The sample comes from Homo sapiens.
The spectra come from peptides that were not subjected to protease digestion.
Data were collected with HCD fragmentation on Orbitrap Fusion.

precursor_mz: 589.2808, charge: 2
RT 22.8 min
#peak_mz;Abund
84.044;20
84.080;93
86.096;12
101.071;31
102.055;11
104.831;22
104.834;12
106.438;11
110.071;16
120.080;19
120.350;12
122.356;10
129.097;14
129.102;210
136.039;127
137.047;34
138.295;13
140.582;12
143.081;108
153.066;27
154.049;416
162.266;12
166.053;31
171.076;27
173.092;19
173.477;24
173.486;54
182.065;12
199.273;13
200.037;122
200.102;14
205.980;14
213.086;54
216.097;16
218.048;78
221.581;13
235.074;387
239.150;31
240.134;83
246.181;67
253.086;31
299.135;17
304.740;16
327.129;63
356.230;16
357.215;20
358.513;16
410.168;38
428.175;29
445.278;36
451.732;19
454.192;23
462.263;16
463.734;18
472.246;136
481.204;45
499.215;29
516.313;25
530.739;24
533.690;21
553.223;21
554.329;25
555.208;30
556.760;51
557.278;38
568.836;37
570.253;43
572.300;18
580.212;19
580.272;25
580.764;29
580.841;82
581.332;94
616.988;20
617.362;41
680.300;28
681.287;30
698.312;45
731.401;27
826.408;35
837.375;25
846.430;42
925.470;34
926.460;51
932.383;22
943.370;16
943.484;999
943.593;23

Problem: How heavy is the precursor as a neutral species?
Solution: The neutral mass is 1176.547 Da, from (m/z − 1.00728) × 2.

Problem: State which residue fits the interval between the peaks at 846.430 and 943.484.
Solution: Between the peaks lies a gap of 97.054, matching proline (P), for which the residue mass is 97.053.

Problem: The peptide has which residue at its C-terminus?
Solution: Residue: valine (V).

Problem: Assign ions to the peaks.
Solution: 246.181 -> y2 | 445.278 -> y4 | 516.313 -> y5 | 617.362 -> y6 | 731.401 -> y7 | 846.430 -> y8 | 943.484 -> y9 | 472.246 -> y9^2 | 235.074 -> b2 | 932.383 -> b9 | 530.739 -> b10^2 | 356.230 -> y3-H2O | 357.215 -> y3-NH3 | 925.470 -> y9-H2O | 926.460 -> y9-NH3 | 463.734 -> y9-NH3^2 | 171.076 -> b2-CH4SO | 557.278 -> precursor-CH4SO^2 | 580.272 -> precursor-H2O^2 | 580.764 -> precursor-NH3^2 | 143.081 -> internal AA | 173.092 -> internal TA | 200.102 -> internal AQ | 213.086 -> internal PD | 216.097 -> internal NT | 327.129 -> internal PDN | 428.175 -> internal PDNT | 499.215 -> internal PDNTA | 570.253 -> internal PDNTAA | 84.044 -> immonium Q-NH3 | 84.080 -> immonium K-NH3 | 101.071 -> immonium Q

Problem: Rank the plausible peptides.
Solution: {"SM[+15.9949]PDNTAAQKV": "high, 99%"}